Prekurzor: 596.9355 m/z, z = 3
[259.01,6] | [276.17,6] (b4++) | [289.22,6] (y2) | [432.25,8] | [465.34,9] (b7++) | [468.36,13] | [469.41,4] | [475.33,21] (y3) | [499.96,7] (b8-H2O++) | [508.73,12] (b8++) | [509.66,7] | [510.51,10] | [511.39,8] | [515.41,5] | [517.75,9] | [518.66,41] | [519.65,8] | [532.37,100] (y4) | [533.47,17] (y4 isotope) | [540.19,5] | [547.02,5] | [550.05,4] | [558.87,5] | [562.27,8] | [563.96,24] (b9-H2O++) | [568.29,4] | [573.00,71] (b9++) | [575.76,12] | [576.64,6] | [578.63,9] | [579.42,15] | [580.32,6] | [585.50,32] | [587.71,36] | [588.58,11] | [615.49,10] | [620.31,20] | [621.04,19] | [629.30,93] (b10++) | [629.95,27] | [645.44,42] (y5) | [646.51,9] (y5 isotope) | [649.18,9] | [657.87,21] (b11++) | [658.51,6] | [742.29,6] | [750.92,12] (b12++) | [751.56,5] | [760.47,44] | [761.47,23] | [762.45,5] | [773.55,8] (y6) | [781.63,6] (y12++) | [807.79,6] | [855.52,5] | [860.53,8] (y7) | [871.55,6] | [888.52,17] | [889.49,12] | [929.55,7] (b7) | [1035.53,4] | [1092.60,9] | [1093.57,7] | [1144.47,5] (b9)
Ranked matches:
1) NIH[Carbamidomethyl]ESC[Carbamidomethyl]MSQIGWNR (35%)
2) NIHE[Carbamidomethyl]SC[Carbamidomethyl]MSQIGWNR (20%)
3) [Carbamidomethyl]-NIHESC[Carbamidomethyl]MSQIGWNR (10%)
Positional isomers that this scan does not fully resolve.
Precursor neutral mass: 1787.785 Da

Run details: The biological source of the sample is Homo sapiens. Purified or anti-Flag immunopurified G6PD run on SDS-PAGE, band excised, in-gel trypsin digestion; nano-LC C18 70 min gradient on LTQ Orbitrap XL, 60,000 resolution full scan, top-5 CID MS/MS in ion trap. Experimental condition: genotype: G6PD site-specific acetyl-lysine K497; extract: in-gel trypsin digest of G6PD band. Enzyme: trypsin. Fragmented by CID. Fragments were measured at unit resolution, so match them within 0.5 m/z.